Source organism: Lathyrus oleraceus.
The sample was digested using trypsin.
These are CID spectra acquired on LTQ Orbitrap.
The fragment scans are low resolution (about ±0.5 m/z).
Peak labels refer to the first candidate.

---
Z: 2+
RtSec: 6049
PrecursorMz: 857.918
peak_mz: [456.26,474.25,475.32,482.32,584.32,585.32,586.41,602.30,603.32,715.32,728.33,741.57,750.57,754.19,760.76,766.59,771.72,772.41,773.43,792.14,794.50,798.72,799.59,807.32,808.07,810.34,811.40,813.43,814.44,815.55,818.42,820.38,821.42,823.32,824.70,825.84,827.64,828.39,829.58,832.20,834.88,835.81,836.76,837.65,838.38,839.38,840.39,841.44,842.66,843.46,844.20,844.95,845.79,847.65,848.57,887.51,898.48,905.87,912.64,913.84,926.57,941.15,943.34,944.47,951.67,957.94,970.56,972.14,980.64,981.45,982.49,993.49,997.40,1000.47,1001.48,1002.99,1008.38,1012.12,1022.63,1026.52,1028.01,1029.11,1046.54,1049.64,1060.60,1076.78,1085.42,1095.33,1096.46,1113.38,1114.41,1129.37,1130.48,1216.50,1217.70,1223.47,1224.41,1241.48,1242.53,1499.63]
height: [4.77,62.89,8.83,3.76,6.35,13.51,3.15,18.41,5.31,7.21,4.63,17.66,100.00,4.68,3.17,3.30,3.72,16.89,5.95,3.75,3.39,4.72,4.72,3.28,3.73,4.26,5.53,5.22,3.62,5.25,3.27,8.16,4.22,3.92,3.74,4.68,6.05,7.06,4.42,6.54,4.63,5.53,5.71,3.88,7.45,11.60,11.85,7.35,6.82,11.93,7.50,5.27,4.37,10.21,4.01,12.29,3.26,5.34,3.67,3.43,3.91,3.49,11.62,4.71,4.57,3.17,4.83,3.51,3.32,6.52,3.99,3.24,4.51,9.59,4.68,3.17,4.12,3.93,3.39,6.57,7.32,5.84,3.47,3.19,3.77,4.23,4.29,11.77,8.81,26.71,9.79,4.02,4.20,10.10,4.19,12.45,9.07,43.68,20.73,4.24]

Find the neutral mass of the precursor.
1713.821 Da, found by subtracting 1.00728 from the m/z and multiplying the difference by 2.

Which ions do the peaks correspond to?
456.26 → y4-H2O
474.25 → y4
475.32 → y4 iso1
482.32 → b4-NH3
584.32 → y5-H2O
585.32 → y5-NH3
602.30 → y5
603.32 → y5 iso1
741.57 → y13-H2O++
750.57 → y13++
772.41 → y7
773.43 → y7 iso1
810.34 → b7-H2O
811.40 → b7-NH3
828.39 → b7
829.58 → b7 iso1
887.51 → y8
943.34 → b8
944.47 → b8 iso1
1000.47 → y9 or b9
1095.33 → b10-H2O
1113.38 → b10
1114.41 → b10 iso1
1216.50 → y11
1223.47 → b11-H2O
1224.41 → b11-H2O iso1
1241.48 → b11
1242.53 → b11 iso1
1499.63 → y13

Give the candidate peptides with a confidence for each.
TNPWSELDGLQPETK
Chance of being right: 99%

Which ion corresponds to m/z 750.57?
m/z: 750.57 | Ion: y13++ | Description: the last 13 residues (PWSELDGLQPETK), charge 2+

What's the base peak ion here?
You are looking at y13++ at m/z 750.57, which corresponds to the last 13 residues (PWSELDGLQPETK), charge 2+.

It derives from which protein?
Methylenetetrahydrofolate reductase (KIW84_063214, A0A9D5A4J3, Pisum sativum), residues 409 to 423.